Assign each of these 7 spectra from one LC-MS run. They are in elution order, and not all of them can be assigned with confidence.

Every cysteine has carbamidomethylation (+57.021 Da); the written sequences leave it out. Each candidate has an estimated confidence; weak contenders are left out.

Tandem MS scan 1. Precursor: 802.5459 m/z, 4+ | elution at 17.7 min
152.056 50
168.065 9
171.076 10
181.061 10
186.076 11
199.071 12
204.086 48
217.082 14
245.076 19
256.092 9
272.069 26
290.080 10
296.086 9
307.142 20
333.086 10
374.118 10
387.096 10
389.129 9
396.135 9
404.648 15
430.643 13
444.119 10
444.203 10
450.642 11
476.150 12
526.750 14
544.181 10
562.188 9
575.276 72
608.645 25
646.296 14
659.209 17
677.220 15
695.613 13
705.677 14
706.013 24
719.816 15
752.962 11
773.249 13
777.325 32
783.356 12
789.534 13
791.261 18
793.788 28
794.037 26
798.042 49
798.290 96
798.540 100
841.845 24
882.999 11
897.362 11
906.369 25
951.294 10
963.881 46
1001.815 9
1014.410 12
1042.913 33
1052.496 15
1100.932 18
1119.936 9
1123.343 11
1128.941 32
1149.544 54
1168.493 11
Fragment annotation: 307.142 (y2 +CK), 444.203 (y3 +H), 646.296 (y5 +TT), 783.356 (y6 +H), 1052.496 (y9 +PTA), 526.750 (y9(2+)), 1149.544 (y10 +P), 575.276 (y10(2+)), 719.816 (y12(2+) +CE), 777.325 (y13(2+) +D), 841.845 (y14(2+) +E), 906.369 (y15(2+) +E), 963.881 (y16(2+) +D), 1014.410 (y17(2+) +T), 1042.913 (y18(2+) +G), 695.613 (y18(3+)), 1128.941 (y20(2+) +GD), 752.962 (y20(3+)), 562.188 (b5), 677.220 (b6 +D), 791.261 (b7 +N), 951.294 (b8 +C), 1123.343 (b10 +GD), 897.362 (y15-H2O(2+)), 1119.936 (y20-H2O(2+)), 272.069 (b2-NH3), 387.096 (b3-NH3), 444.119 (b4-NH3), 544.181 (b5-H2O), 659.209 (b6-H2O), 773.249 (b7-H2O), 798.042 (prec-H2O(4+)), 798.290 (prec-NH3(4+)), 199.071 (internal TD-H2O), 217.082 (internal TD), 245.076 (internal DE), 290.080 (internal CE), 333.086 (internal CDG), 374.118 (internal DEE), 389.129 (internal DGTD), 798.540 (prec-NH3(4+) isotope)
Ranked matches:
1. QCDGTDNCGDGTDEEDCEPPTAHTTHCK, probability 0.60
2. QCDGTDNCGDGTDEEDCEPPTAQNPHCK, probability 0.40

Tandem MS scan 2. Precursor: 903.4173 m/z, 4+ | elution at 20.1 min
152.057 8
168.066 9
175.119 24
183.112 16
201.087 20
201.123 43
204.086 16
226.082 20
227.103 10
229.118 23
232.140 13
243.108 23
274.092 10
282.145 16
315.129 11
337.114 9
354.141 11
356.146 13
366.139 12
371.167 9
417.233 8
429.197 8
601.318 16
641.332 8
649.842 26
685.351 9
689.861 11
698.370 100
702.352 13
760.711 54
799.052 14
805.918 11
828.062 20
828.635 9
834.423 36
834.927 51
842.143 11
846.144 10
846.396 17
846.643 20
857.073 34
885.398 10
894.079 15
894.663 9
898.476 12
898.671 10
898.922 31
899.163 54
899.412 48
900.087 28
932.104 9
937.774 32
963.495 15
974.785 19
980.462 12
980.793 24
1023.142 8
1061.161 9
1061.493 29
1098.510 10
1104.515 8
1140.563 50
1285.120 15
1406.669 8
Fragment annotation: 175.119 (y1 +R), 417.233 (y7(2+)), 601.318 (y11(2+)), 649.842 (y12(2+) +P), 698.370 (y13(2+) +P), 805.918 (y15(2+) +SQ), 834.423 (y16(2+) +G), 898.476 (y17(2+) +K), 685.351 (y19(3+) +EE), 1140.563 (y21(2+) +PE), 760.711 (y21(3+)), 799.052 (y22(3+) +D), 828.062 (y23(3+) +S), 1285.120 (y24(2+) +S), 857.073 (y24(3+)), 1406.669 (y26(2+) +N[Deamidated]Q), 980.793 (y27(3+) +Q), 1061.493 (y29(3+) +NQ), 1104.515 (y30(3+) +E), 828.635 (y30(4+)), 229.118 (b2 +EV), 429.197 (b4 +AE), 641.332 (y12-NH3(2+)), 689.861 (y13-NH3(2+)), 282.145 (b3-H2O), 201.123 (a2), 898.922 (prec-H2O(4+)), 899.163 (prec-NH3(4+)), 201.087 (internal AE), 227.103 (internal PE), 243.108 (internal NQ), 315.129 (internal AEN), 356.146 (internal PEE), 371.167 (internal NQQ), 834.927 (y16(2+) isotope), 899.412 (prec-NH3(4+) isotope)
Ranked matches:
1. EVAENQQN[Deamidated]QSSDPEEEKGSQPPPAAESQSSLRR, probability 0.50
2. EVAEN[Deamidated]QQNQSSDPEEEKGSQPPPAAESQSSLRR, probability 0.30
3. EVAENQQNQ[Deamidated]SSDPEEEKGSQPPPAAESQSSLRR, probability 0.05

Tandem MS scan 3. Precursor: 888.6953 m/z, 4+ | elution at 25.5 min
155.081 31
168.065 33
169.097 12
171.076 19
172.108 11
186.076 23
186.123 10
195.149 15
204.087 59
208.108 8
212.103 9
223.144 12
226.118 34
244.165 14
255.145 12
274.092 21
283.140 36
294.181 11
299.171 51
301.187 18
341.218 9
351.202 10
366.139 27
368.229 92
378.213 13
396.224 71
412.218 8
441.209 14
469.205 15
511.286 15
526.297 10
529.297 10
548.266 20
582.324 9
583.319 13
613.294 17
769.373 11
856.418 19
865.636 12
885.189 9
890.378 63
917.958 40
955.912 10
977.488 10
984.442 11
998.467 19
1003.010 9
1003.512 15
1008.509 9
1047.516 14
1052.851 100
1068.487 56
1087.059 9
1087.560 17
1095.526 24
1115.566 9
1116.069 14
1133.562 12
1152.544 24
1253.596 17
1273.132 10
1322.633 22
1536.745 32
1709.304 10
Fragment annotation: no assignments
Ranked matches: unidentified

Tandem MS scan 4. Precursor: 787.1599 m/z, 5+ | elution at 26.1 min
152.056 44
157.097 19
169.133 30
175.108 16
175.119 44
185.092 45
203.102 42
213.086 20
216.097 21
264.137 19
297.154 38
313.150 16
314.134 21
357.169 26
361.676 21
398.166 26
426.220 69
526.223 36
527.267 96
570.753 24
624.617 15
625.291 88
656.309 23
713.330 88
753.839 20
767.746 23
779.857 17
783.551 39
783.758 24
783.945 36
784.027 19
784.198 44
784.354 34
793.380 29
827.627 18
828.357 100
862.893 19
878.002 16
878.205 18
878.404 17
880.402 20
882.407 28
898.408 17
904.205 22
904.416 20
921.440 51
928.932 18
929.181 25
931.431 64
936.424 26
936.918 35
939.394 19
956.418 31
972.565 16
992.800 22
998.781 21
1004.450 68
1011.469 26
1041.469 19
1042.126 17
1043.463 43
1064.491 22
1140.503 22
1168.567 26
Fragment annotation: 175.119 (y1 +R), 426.220 (y4 +GGH), 527.267 (y5 +T), 264.137 (y5(2+)), 656.309 (y6 +E), 713.330 (y7 +G), 357.169 (y7(2+)), 828.357 (y8 +D), 956.418 (y9 +Q), 1140.503 (y11 +PS), 570.753 (y11(2+)), 928.932 (y18(2+)), 1064.491 (y21(2+) +SPS), 1004.450 (y28(3+)), 625.291 (b7), 793.380 (b9 +PA), 921.440 (b10 +Q), 882.407 (b26(3+)), 931.431 (b27(3+) +F), 992.800 (b29(3+) +PS), 939.394 (y9-NH3), 904.416 (b10-NH3), 169.133 (a2), 783.551 (prec-H2O(5+)), 783.758 (prec-NH3(5+)), 157.097 (internal SP-CO), 185.092 (internal SP), 213.086 (internal PN[Deamidated]), 216.097 (internal SQ), 297.154 (internal QPA), 313.150 (internal PSQ), 398.166 (internal QPN[Deamidated]G), 526.223 (internal PGGGEQ)
Ranked matches:
1. VPGGGEQPAQPN[Deamidated]GWQYHSPSRPGSTAFPSQDGETGGHR, probability 0.75

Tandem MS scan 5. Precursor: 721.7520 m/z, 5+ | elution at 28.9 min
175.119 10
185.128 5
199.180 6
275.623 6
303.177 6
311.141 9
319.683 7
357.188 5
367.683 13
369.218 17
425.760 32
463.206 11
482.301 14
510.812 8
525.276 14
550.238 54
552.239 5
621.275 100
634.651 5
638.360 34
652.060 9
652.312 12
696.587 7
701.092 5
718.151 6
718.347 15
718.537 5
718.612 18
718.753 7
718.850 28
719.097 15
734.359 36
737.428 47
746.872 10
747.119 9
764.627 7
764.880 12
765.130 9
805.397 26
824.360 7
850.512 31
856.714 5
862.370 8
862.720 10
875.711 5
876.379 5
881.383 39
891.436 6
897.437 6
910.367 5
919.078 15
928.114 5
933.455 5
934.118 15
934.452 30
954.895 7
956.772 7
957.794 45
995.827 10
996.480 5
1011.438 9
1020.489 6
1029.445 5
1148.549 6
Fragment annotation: 175.119 (y1 +R), 303.177 (y2 +Q), 463.206 (y3 +C), 550.238 (y4 +S), 275.623 (y4(2+)), 621.275 (y5 +A), 311.141 (y5(2+)), 734.359 (y6 +L), 367.683 (y6(2+)), 805.397 (y7 +A), 933.455 (y8 +Q), 1020.489 (y9 +S), 1148.549 (y11 +GA), 1029.445 (y18(2+)), 824.360 (y22(3+)), 862.370 (y23(3+) +N), 881.383 (y24(3+) +G), 919.078 (y25(3+) +I), 956.772 (y26(3+) +I), 357.188 (b3 +KNN), 525.276 (b5 +PA), 638.360 (b6 +I), 319.683 (b6(2+)), 737.428 (b7 +V), 369.218 (b7(2+)), 850.512 (b8 +I), 425.760 (b8(2+)), 482.301 (b9(2+) +I), 510.812 (b10(2+) +G), 891.436 (b25(3+)), 934.118 (b26(3+) +Q), 957.794 (b27(3+) +A), 718.151 (prec-H2O(5+)), 718.347 (prec-NH3(5+)), 185.128 (internal AI), 934.452 (b26(3+) isotope)
Ranked matches:
1. KNNPAIVIIGNN[Deamidated]GQIHYDHQNDGASQALASCQR, probability 0.80
2. KNNPAIVIIGN[Deamidated]NGQIHYDHQNDGASQALASCQR, probability 0.15

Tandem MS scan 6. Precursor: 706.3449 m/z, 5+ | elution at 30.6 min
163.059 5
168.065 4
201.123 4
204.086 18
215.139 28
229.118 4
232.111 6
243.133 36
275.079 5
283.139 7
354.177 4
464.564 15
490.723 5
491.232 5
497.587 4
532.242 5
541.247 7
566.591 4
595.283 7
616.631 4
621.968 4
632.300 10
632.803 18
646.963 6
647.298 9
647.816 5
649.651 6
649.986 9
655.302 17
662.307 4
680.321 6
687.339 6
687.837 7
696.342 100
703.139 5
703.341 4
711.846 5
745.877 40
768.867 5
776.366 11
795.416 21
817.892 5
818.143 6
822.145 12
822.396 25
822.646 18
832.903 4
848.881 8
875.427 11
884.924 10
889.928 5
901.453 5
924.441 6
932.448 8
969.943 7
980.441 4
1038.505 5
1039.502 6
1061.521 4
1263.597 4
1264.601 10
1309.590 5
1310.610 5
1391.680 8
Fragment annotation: no assignments
Ranked matches: no reliable match

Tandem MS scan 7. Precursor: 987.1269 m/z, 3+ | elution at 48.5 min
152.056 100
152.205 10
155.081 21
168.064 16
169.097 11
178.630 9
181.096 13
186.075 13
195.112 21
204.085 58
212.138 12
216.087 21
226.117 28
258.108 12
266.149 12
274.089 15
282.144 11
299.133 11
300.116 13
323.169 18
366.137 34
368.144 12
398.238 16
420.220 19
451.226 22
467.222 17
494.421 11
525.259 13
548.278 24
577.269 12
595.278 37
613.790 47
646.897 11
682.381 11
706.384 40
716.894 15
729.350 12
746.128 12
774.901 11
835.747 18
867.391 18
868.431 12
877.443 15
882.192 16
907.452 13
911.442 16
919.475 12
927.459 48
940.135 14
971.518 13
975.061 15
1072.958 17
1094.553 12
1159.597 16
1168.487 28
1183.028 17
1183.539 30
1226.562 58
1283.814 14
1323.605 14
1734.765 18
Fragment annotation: 927.459 (y10), 1226.562 (y13 +P[Oxidation]GE), 613.790 (y13(2+)), 1183.028 (y25(2+)), 155.081 (b2 +GP), 467.222 (b6), 595.278 (b8 +GA), 577.269 (b8-H2O), 226.117 (internal GPA), 258.108 (internal AGE), 299.133 (internal P[Oxidation]GQ), 300.116 (internal GEP[Oxidation]), 1183.539 (y25(2+) isotope)
Ranked matches:
1. GPP[Oxidation]GAAGAP[Oxidation]GPQGFQGPAGEP[Oxidation]GEP[Oxidation]GQTGPAGAR, probability 0.30

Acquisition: Tissue samples come in paired C and N pieces from nine donors (G2–G10), possibly cancer and adjacent normal tissue. Plasma and RB samples were processed in triplicate with additional pretreatment variants (SMSC, RPR). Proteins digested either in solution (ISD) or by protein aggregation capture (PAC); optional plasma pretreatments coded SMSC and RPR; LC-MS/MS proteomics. Enzyme: trypsin. Fragmentation by HCD.